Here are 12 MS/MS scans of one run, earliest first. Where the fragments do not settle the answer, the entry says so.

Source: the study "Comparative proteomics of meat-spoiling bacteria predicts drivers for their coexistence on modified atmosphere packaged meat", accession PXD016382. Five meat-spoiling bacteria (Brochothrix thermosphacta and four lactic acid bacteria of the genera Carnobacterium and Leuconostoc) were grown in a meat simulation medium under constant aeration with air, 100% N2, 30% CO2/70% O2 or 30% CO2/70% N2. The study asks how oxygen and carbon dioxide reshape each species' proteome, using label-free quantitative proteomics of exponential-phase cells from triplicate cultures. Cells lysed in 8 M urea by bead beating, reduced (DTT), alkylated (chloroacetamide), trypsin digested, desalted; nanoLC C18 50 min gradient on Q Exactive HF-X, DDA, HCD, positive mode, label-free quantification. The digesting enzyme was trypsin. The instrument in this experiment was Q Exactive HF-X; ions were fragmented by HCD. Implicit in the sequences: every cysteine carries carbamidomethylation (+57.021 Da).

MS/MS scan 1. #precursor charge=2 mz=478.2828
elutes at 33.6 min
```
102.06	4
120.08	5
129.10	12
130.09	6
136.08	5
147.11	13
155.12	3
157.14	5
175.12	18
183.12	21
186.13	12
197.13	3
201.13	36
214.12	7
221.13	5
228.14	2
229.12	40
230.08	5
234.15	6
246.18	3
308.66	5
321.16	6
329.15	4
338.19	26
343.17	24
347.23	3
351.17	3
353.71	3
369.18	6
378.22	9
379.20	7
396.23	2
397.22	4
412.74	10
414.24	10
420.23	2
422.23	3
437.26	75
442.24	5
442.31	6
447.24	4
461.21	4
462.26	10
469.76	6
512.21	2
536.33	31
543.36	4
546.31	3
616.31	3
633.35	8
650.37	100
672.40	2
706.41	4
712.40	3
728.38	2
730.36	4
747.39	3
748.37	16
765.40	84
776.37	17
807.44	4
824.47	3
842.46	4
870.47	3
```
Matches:
#1 LST[Dehydrated]ETPVVK - fair, 80%
Neutral mass: 954.551 Da
Annotation:
102.06	imm. E
129.10	y1-H2O
130.09	y1-NH3
147.11	y1
183.12	b2-H2O
201.13	b2
246.18	y2
378.22	y7++
412.74	y8-H2O++
442.31	y4
543.36	y5
672.40	y6
824.47	y8-H2O

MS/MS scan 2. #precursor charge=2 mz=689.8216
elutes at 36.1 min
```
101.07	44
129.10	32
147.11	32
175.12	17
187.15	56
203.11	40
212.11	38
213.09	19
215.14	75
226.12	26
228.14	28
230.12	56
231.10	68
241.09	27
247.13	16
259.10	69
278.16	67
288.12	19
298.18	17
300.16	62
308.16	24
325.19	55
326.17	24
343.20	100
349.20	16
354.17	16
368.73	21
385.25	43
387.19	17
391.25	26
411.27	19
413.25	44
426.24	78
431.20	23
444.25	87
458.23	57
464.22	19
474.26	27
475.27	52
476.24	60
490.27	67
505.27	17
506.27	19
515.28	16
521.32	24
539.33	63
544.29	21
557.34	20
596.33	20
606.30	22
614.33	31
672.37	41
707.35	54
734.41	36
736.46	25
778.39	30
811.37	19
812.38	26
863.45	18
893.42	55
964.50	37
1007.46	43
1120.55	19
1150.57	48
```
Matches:
#1 EELNN[Deamidated]ATAADAMK - good, 95%
Elemental formula: C55H91N15O24S
Source protein: Valine--tRNA ligase (valS, A0A291C1F8)
Neutral mass: 1377.629 Da
Annotation:
129.10	y1-H2O
147.11	y1
231.10	a2
241.09	b2-H2O
259.10	b2
278.16	y2
288.12	int(N[Deamidated]AT)
349.20	y3
464.22	y4
606.30	y6
707.35	y7
778.39	y8
893.42	y9
1007.46	y10
1120.55	y11

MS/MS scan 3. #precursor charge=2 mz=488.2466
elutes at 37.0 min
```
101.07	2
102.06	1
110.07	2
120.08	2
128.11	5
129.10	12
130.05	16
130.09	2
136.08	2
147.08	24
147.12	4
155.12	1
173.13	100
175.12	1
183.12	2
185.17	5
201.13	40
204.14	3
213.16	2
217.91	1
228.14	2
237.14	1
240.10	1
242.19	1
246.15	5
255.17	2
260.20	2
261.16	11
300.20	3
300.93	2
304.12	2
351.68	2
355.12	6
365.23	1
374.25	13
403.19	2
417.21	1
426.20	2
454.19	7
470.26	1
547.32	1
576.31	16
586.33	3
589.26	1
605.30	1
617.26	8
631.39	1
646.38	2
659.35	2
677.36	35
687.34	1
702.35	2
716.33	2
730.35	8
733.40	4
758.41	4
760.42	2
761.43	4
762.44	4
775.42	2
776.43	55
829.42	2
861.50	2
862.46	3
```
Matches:
#1 GCHVYIVQ - firm, 99%
Elemental formula: C43H66N12O12S
Source protein: Ribose-phosphate pyrophosphokinase (prs, A0A1D2M0D6)
Neutral mass: 974.479 Da
Annotation:
101.07	imm. Q
110.07	imm. H
130.05	y1-NH3
136.08	imm. Y
147.08	y1
228.14	y2-H2O
246.15	y2
355.12	b3
426.20	a4
454.19	b4
589.26	a5
617.26	b5
702.35	a6
730.35	b6
829.42	b7

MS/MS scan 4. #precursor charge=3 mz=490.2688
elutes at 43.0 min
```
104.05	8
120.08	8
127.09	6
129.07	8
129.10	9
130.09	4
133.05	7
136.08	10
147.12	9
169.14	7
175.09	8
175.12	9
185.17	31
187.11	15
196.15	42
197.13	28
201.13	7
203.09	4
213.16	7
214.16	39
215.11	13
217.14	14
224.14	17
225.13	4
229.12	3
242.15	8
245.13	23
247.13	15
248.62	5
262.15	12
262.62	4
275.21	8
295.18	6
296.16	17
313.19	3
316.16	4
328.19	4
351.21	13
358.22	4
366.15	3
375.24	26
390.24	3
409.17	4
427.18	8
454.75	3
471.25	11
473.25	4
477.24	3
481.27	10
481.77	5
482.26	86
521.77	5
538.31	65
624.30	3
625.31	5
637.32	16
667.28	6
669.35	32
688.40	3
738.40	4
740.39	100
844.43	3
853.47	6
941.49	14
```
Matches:
#1 VIDVTPGSFYN[Deamidated]KK - good, 95%
Elemental formula: C68H105N15O21
Source protein: ABC transporter ATP-binding protein (ykpA, A0A1D2KY73)
Neutral mass: 1467.785 Da
Annotation:
120.08	imm. F
129.10	y1-H2O
130.09	y1-NH3
136.08	imm. Y
147.12	y1
185.17	a2
187.11	y3-NH3++
213.16	b2
275.21	y2
328.19	b3
390.24	y3
471.25	y8++
521.77	y9++
844.43	y7
941.49	y8

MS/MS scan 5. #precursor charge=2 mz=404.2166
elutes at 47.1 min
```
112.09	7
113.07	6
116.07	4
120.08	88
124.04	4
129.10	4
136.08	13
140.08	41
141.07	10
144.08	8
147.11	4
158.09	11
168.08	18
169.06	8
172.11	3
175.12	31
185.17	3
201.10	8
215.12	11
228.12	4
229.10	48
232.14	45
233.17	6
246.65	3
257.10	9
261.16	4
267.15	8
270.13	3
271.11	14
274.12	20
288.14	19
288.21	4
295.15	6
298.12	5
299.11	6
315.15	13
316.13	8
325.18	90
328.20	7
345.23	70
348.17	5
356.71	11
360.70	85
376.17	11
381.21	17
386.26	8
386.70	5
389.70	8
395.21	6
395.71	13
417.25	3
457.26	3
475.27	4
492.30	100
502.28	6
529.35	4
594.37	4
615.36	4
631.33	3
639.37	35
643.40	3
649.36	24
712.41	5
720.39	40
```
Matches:
#1 N[Ammonia-loss]AFFLGR - fair, 75%
Neutral mass: 806.419 Da
Annotation:
112.09	imm. R-NH3
120.08	imm. F
141.07	a2
158.09	y1-NH3
169.06	b2
175.12	y1
215.12	y2-NH3
232.14	y2
233.17	int(FL-CO)
246.65	y4++
261.16	int(FL)
267.15	int(FF-CO)
288.14	a3
295.15	int(FF)
298.12	b3-H2O
299.11	b3-NH3
316.13	b3
328.20	y3-NH3
345.23	y3
395.21	p-H2O++
395.71	p-NH3++
475.27	y4-NH3
492.30	y4
639.37	y5

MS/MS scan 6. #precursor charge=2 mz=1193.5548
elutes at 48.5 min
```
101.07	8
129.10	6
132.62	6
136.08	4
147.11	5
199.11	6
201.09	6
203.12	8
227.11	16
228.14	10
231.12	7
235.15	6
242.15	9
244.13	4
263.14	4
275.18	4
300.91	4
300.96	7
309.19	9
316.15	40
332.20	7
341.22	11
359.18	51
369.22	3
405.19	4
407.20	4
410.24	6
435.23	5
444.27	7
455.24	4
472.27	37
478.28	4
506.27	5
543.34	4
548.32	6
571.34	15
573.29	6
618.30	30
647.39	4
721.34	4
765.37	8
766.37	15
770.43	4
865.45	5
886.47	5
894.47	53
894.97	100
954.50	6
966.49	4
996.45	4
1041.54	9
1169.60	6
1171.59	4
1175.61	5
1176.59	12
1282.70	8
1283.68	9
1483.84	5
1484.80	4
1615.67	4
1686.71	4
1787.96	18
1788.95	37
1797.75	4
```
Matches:
#1 MVQLVQADGETTDFEM[Oxidation]KEPEA with an M+2 precursor - good, 90%
Elemental formula: C100H158N24O39S2
Source protein: Exodeoxyribonuclease 7 small subunit (xseB, A0A1D2LNW5)
Neutral mass: 2385.095 Da (M+2 peak)
Annotation:
101.07	imm. Q
201.09	y2-H2O
203.12	a2
231.12	b2
316.15	y3
341.22	int(VQL)
359.18	b3
405.19	int(EM[Oxidation]K)
444.27	a4
455.24	b4-NH3
472.27	b4
543.34	a5
571.34	b5
573.29	y5
770.43	b7
996.45	y8

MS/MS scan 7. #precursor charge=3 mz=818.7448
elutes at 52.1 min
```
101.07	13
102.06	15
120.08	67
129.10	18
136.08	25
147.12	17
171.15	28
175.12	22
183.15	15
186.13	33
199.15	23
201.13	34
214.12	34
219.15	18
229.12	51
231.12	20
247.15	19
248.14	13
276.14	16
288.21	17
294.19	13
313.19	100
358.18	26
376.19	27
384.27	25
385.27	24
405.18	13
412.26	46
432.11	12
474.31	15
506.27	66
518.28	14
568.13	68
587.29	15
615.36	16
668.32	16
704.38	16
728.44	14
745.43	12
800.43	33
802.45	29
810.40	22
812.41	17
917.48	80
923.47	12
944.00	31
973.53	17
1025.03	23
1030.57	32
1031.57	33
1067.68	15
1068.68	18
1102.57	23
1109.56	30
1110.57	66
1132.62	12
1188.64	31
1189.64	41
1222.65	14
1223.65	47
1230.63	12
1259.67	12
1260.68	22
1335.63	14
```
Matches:
#1 QFEPIEGTEKEELLYEGWQK with an M+1 precursor - tentative, 55%
Neutral mass: 2453.213 Da (M+1 peak)
Annotation:
101.07	a1
102.06	imm. E
120.08	imm. F
129.10	y1-H2O
136.08	imm. Y
147.12	y1
248.14	a2
276.14	b2
405.18	b3
518.28	y4
810.40	y6
812.41	p-H2O+++
923.47	y7
1025.03	y17++

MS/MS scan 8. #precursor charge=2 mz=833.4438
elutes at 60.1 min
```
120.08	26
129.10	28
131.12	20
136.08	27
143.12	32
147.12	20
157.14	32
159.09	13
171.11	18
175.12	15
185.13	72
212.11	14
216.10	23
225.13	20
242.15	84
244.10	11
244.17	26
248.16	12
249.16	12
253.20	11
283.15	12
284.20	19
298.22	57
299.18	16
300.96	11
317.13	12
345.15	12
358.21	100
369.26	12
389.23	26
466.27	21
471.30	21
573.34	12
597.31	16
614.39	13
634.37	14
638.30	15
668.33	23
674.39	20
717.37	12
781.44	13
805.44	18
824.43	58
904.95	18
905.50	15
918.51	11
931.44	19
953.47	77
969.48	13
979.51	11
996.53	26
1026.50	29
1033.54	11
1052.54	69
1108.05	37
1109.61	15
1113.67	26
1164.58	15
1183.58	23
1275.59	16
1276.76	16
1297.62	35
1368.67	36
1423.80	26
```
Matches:
#1 ALIANMVEGVS[Formyl]TGFTK - tentative, 60%
#2 ALIANMVEGVST[Formyl]GFTK - speculative, 25%
Source protein: Large ribosomal subunit protein uL6 (rplF, A0A1D2LJB4)
Neutral mass: 1664.873 Da
Annotation for the first candidate:
120.08	imm. F
129.10	y1-H2O
147.12	y1
157.14	a2
185.13	b2
248.16	y2
298.22	b3
299.18	int(IAN)
317.13	int(ANM)
369.26	b4
466.27	b5-NH3
597.31	b6-NH3
668.33	y6
824.43	y8
953.47	y9
1052.54	y10
1183.58	y11
1297.62	y12
1368.67	y13

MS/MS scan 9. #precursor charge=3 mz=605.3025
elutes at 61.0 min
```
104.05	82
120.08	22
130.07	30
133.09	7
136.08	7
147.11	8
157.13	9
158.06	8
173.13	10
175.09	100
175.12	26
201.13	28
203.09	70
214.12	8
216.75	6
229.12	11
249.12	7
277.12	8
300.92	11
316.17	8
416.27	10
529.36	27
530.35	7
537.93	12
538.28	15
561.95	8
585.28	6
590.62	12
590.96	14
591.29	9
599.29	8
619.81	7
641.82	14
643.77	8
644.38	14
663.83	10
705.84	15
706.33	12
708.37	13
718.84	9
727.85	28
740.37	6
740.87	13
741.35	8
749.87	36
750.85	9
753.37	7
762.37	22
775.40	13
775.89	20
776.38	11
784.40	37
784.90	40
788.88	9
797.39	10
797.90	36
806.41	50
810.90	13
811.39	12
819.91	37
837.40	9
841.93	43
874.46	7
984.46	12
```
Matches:
#1 MALGDLTTVTEDLQIR and a calcium ion in place of two protons (+37.947 Da), position not fixed by the fragments - good, 90%
Source protein: Trigger factor (tig, A0A1D2L5E3)
Neutral mass: 1812.886 Da
Annotation:
104.05	imm. M
173.13	int(TV-CO)
175.09	a2
175.12	y1
201.13	int(TV)
203.09	b2
229.12	int(DL)
316.17	b3
416.27	y3
529.36	y4
599.29	p-H2O+++
644.38	y5
663.83	y11++
740.87	y13-H2O++
741.35	y13-NH3++
749.87	y13++
797.39	y14-H2O++
797.90	y14-NH3++
806.41	y14++
841.93	y15++

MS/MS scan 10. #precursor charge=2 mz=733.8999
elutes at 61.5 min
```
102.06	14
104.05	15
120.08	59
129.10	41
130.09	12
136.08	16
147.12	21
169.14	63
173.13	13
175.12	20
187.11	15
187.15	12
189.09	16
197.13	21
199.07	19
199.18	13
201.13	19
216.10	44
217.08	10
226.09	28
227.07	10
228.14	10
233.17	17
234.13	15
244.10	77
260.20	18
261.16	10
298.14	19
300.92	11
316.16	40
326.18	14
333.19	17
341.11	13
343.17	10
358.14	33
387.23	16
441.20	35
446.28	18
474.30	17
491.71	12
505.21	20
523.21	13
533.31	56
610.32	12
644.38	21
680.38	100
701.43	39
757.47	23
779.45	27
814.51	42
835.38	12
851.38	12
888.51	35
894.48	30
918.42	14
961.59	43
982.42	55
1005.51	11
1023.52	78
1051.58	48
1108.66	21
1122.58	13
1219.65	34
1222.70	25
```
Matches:
#1 NENFFINIDVLK with an M+1 precursor - firm, 99%
Elemental formula: C68H104N16O20
Source protein: GHKL domain-containing protein (CNY62_09145, A0A1D2LE18)
Neutral mass: 1465.785 Da (M+1 peak)
Annotation:
102.06	imm. E
120.08	imm. F
129.10	y1-H2O
130.09	y1-NH3
147.12	y1
216.10	a2
226.09	b2-H2O
227.07	b2-NH3
244.10	b2
260.20	y2
341.11	b3-NH3
343.17	int(NID)
358.14	b3
474.30	y4
505.21	b4
701.43	y6
814.51	y7
961.59	y8
1108.66	y9
1222.70	y10

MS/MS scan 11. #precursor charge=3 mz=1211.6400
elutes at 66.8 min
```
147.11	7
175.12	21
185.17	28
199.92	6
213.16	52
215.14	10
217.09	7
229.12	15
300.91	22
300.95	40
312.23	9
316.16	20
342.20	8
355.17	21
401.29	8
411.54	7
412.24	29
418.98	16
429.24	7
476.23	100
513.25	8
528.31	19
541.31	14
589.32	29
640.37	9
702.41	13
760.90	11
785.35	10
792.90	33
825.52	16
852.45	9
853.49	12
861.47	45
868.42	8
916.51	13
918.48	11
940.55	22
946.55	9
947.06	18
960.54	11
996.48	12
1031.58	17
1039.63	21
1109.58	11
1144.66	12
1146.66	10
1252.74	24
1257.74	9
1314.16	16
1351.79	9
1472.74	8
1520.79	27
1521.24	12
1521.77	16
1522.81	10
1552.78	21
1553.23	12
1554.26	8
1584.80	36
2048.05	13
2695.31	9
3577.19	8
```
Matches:
#1 VIVDTPAMTVDRPFDYLIPEQWQDVILPGM[Oxidation]R with an M+2 precursor - tentative, 60%
#2 VIVDTPAMTVDRPFDYLIPEQWQDVILP[Oxidation]GMR with an M+2 precursor - speculative, 30%
Source protein: Replication restart protein PriA (priA, A0A1D2LDI7)
Neutral mass: 3631.898 Da (M+2 peak)
Annotation for the first candidate:
175.12	y1
185.17	a2
213.16	b2
312.23	b3
316.16	int(VDT)
355.17	int(PEQ)
412.24	y4-CH4SO
429.24	int(IVDT)
476.23	y4
528.31	b5
589.32	y5
702.41	y6
792.90	y13++
916.51	y8
1109.58	y18-H2O++
1521.77	b26++
1584.80	y13

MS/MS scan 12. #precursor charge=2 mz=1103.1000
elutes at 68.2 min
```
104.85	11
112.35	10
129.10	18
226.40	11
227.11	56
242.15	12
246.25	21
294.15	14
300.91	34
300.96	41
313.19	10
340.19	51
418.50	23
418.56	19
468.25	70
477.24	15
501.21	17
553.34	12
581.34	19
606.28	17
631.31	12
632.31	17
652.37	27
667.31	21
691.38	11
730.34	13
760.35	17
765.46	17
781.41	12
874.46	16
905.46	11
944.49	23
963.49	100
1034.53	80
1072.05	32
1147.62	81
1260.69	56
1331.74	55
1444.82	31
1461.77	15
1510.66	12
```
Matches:
#1 EYPELQLAIIAPFIEQDSK with an M+1 precursor - good, 90%
Elemental formula: C102H158N22O32
Neutral mass: 2204.185 Da (M+1 peak)
Annotation:
129.10	y1-H2O
227.11	int(PE)
242.15	int(LQ)
313.19	int(QLA)
340.19	int(PEL)
468.25	int(PELQ)
477.24	y4
501.21	b4-H2O
606.28	y5
632.31	b5
652.37	int(PELQLA)
760.35	b6
944.49	b8
963.49	y8
1034.53	y9
1147.62	y10
1260.69	y11
1331.74	y12
1444.82	y13